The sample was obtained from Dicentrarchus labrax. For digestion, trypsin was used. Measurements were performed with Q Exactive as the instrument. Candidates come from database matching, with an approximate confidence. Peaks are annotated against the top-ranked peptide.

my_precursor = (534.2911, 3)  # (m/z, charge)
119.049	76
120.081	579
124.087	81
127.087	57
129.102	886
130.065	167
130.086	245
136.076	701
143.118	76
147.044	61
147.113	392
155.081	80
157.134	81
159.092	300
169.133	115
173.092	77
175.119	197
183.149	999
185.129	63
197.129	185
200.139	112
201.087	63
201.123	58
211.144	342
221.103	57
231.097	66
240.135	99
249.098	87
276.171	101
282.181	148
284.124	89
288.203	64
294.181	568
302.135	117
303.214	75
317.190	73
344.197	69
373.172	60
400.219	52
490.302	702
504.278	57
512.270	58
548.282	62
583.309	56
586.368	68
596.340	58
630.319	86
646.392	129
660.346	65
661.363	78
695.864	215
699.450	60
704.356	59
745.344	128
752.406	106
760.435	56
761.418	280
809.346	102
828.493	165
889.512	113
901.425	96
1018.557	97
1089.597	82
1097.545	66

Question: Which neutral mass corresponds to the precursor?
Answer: It comes to 1599.851 Da, via (m/z − 1.00728) × 3.

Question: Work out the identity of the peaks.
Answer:
147.113 y1+
294.181 y2+
197.129 y3++
490.302 y4+
646.392 y6+
761.418 y7+
889.512 y8+
1018.557 y9+
1089.597 y10+
660.346 y12++
695.864 y13++
752.406 y14++
211.144 b2+
282.181 b3+
512.270 b5+
583.309 b6+
129.102 y1-H2O+
130.086 y1-NH3+
276.171 y2-H2O+
183.149 a2+
155.081 int(AT-H2O)
157.134 int(LA-CO)
173.092 int(AT)
185.129 int(LA)
201.087 int(EA)
231.097 int(TE)
284.124 int(ATE-H2O)
302.135 int(ATE)
344.197 int(PVF)
373.172 int(EKD)
400.219 int(KDGV)
120.081 imm. F

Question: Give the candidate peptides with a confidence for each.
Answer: PLATEAEKDGVPVFK
ID confidence: 99%
Alternatives: n/a

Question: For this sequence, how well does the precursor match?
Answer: Theoretical m/z = 534.2909, thus error = +0.4 ppm.

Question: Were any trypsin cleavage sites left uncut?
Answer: Yes, 1; the enzyme did not cut after K8.

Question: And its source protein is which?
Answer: formyltetrahydrofolate dehydrogenase (aldh1l1, A0A8C4HCS5), residues 84 to 98.

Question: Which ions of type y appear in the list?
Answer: y1, y2, y3, y4, y6, y7, y8, y9, y10, y12, y13 and y14.